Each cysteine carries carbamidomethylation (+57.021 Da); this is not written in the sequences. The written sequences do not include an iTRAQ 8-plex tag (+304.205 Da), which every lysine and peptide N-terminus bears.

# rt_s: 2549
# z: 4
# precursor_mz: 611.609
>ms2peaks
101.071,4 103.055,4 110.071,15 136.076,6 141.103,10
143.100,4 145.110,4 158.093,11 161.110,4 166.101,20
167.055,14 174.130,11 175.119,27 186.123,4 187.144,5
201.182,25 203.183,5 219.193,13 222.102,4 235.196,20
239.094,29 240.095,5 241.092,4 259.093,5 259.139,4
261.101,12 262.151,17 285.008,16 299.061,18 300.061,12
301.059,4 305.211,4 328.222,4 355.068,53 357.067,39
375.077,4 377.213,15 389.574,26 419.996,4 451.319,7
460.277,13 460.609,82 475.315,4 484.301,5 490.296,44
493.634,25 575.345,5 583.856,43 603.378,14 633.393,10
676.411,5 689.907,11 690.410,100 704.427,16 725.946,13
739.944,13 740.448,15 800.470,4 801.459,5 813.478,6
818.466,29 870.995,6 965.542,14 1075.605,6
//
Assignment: RKGTDVNVFNTILTTR
Probability correct: 0.99
Mods: only the fixed ones
Monoisotopic mass: 2442.4168 Da
Cleavages seen: 10 of 15
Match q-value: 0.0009
Residues whose order the peaks leave open: R1-D5
Fragment matches: y1-NH3 (158.093); y1 (175.119); y2-NH3 (259.139); whole tag (305.211); int(TIL) (328.222); y3 (377.213); b5^3+ (389.574); b7^3+ (460.609); y4 (490.296); b8^3+ (493.634); b5-NH3^2+ (575.345); b5^2+ (583.856); y5 (603.378); b6^2+ (633.393); b7^2+ (690.410); y6 (704.427); b8^2+ (739.944); b8^2+ 13C (740.448); y7-H2O (800.470); b9^2+ (813.478); y7 (818.466); y8 (965.542)

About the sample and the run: Protease used: trypsin. What were the spectra measured on? Q Exactive.